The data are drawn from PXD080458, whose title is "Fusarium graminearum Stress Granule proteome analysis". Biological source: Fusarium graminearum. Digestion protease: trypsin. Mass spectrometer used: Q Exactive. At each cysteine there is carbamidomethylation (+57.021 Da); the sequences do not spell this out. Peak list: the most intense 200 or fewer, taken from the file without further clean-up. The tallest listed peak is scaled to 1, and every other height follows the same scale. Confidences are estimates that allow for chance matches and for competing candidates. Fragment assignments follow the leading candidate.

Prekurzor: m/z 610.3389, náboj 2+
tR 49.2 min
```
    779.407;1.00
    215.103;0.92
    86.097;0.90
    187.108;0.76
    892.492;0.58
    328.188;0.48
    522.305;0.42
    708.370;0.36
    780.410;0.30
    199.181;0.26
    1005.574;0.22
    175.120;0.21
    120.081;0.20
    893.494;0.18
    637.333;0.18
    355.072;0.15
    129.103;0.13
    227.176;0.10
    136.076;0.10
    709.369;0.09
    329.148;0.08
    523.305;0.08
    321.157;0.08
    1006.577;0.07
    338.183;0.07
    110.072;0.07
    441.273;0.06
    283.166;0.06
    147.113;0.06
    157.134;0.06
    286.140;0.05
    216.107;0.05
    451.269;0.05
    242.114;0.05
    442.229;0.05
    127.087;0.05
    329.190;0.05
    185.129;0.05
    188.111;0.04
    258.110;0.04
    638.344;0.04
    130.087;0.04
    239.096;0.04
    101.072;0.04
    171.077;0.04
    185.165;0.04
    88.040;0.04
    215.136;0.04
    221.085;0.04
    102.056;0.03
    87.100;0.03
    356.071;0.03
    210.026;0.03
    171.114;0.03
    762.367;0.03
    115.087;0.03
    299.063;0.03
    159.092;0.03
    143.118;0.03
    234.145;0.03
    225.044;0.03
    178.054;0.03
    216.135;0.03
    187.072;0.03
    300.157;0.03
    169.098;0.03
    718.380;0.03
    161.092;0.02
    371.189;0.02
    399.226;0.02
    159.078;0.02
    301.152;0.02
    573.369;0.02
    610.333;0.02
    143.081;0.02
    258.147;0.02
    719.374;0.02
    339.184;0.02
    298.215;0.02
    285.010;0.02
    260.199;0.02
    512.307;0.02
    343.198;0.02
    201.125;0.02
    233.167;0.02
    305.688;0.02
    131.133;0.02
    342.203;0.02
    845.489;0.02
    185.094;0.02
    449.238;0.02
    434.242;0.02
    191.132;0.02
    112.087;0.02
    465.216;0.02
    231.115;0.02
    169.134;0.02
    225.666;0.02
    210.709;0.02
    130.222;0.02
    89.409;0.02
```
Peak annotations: 175.120 y1 | 338.183 y2 | 451.269 y3 | 522.305 y4 | 637.333 y5 | 708.370 y6 | 779.407 y7 | 892.492 y8 | 1005.574 y9 | 215.103 b2 | 328.188 b3 | 441.273 b4 | 512.307 b5 | 321.157 y2-NH3 | 434.242 y3-NH3 | 88.040 a1 | 187.108 a2 | 115.087 int AA-CO | 143.081 int AA | 157.134 int LA-CO | 159.078 int AD-CO | 185.129 int LA | 187.072 int AD | 199.181 int LL-CO | 227.176 int LL | 258.110 int AAD | 298.215 int LLA | 300.157 int DAI | 329.148 int AADA | 86.097 imm(L/I) | 112.087 imm(R-NH3) | 136.076 imm(Y) | 87.100 imm(L/I)+i | 188.111 a2+i | 216.107 b2+i | 329.190 b3+i | 339.184 y2+i | 523.305 y4+i | 709.369 y6+i | 780.410 y7+i | 893.494 y8+i | 1006.577 y9+i
Peptide: DVLLAADAIYR
Probability: 0.99
Also possible: none close
Chemical formula: C55H90N14O17
Error: +2.0 ppm
Cleavages seen: 9 of 10
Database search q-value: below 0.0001
Neutral mass: 1218.663 Da